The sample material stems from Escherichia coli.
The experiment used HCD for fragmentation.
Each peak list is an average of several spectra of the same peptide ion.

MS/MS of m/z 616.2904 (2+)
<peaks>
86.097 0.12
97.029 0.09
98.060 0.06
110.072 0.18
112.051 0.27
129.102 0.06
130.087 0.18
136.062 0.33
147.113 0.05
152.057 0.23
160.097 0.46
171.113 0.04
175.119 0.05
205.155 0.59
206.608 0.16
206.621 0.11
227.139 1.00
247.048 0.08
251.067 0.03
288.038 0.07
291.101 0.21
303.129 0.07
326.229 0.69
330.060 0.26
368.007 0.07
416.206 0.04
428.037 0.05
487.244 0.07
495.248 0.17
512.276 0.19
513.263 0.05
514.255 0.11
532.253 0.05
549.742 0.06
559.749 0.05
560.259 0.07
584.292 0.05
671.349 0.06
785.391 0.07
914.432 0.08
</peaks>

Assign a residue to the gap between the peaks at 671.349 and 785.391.
Between the peaks lies a gap of 114.042, matching asparagine (N), for which the residue mass is 114.043.

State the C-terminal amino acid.
K = lysine.

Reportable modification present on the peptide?
Yes, namely oxidation on M3.

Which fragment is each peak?
147.113 [y1], 671.349 [y6], 785.391 [y7], 914.432 [y8], 559.749 [y10++], 171.113 [b2], 129.102 [y1-H2O], 130.087 [y1-NH3], 584.292 [prec-CH4SO++], 86.097 [imm L/I], 110.072 [imm H]

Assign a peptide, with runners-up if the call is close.
  IGM[Oxidation]ENGTTHQK, 99%

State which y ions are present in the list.
y1, y6, y7, y8 and y10.

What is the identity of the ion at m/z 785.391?
m/z 785.391 is identified as y7, representing the last 7 residues (NGTTHQK), charge 1+.

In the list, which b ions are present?
b2.